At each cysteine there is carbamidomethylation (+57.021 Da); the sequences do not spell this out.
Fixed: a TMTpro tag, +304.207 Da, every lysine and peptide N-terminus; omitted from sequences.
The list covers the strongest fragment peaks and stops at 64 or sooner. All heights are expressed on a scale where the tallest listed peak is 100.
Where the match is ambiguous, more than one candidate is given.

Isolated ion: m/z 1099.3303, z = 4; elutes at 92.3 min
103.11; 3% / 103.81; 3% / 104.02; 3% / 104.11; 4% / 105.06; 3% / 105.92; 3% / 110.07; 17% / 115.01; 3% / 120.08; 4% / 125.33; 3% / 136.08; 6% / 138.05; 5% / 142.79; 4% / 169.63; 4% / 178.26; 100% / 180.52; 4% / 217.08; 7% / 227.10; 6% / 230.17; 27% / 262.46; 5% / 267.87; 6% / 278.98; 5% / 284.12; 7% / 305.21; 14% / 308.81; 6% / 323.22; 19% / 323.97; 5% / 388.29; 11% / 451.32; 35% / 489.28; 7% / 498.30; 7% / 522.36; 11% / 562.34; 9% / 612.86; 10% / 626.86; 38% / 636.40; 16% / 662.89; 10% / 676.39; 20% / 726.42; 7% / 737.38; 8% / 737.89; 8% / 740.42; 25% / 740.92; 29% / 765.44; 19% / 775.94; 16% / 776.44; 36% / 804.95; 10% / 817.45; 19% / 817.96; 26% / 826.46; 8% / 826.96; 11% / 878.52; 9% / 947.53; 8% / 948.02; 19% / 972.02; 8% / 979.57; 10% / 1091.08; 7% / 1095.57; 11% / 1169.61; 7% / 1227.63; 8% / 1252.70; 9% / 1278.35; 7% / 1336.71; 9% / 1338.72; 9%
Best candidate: KEEQEVQATLESEEVDLNAGLHGNWTLENAK - very strong, 99%
Modified residues: only the fixed ones; Precursor mass error: +1.4 ppm; Share of listed intensity explained: 49%; Cleavages seen: 17 of 30; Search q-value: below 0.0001; Species: Mus musculus; Observed mass: 4393.292 Da
Peaks accounted for: b5²⁺ 626.86, y1 451.32, b7²⁺ isotope 740.92, b9-NH3²⁺ 817.96, b7²⁺ 740.42, b6²⁺ 676.39, b9-H2O²⁺ 817.45, y4 765.44, Imm-H 110.07, b8²⁺ 775.94, y3 636.40, cleaved tag 305.21, y2 522.36, b9²⁺ isotope 826.96, y6 979.57, b5 1252.70, y9 1336.71, y5 878.52, b4²⁺ 562.34, b11²⁺ 947.53, b9²⁺ 826.46, y10²⁺ 737.38, internal-ES 217.08, b15²⁺ 1169.61, b3²⁺ 498.30

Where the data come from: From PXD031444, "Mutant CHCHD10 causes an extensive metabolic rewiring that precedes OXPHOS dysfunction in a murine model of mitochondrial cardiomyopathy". The analysed material came from Mus musculus. Sample details: material: heart. The protease used was trypsin. Instrument used: Orbitrap Fusion Lumos. Fragmentation used: HCD.